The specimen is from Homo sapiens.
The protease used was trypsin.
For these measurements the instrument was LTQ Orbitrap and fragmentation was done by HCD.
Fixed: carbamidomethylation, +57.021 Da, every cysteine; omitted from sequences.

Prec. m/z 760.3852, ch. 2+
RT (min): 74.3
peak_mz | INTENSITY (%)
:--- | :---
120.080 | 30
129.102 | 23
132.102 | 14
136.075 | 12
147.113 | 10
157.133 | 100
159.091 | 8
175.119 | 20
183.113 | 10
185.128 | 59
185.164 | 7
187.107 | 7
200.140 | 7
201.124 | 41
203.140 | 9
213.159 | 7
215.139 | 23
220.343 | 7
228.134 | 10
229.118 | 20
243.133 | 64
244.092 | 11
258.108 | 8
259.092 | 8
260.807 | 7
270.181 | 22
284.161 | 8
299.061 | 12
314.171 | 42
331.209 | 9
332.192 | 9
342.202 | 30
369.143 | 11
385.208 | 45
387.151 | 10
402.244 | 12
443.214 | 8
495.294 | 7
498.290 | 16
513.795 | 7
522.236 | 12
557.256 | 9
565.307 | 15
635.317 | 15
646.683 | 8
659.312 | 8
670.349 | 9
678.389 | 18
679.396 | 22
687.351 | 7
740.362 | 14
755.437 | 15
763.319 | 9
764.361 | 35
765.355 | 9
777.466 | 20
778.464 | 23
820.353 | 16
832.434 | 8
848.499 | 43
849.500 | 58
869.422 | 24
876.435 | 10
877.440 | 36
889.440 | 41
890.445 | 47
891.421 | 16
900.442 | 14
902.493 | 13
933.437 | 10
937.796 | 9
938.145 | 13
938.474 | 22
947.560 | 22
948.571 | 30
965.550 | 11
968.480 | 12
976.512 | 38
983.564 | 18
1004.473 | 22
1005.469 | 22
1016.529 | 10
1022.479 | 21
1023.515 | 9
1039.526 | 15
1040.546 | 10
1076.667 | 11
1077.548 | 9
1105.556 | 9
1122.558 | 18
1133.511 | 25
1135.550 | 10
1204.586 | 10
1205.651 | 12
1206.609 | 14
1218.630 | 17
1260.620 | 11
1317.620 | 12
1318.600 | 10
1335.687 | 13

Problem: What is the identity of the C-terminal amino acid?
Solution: The residue is leucine or isoleucine (L/I).

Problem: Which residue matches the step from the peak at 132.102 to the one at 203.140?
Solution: Spacing 71.038 -> alanine (A), residue mass 71.037.

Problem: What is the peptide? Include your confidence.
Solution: AIEALKEFNEDGAL [0.99]

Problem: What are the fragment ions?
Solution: {"y1": 132.102, "y2": 203.140, "y7": 765.355, "y9": 1022.479, "y10": 1135.550, "y11": 1206.609, "b2": 185.128, "b3": 314.171, "b4": 385.208, "b5": 498.290, "b7": 755.437, "b8": 902.493, "b9": 1016.529, "b11": 1260.620, "b12": 1317.620, "b12^2": 659.312, "y9-H2O": 1004.473, "y9-NH3": 1005.469, "y12-NH3": 1318.600, "a2": 157.133, "internal DGA": 244.092, "immonium F": 120.080}

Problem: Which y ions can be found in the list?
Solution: y1, y2, y7, y9, y10 and y11.

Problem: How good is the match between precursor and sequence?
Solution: The computed m/z is 760.3856; the error is therefore -0.5 ppm.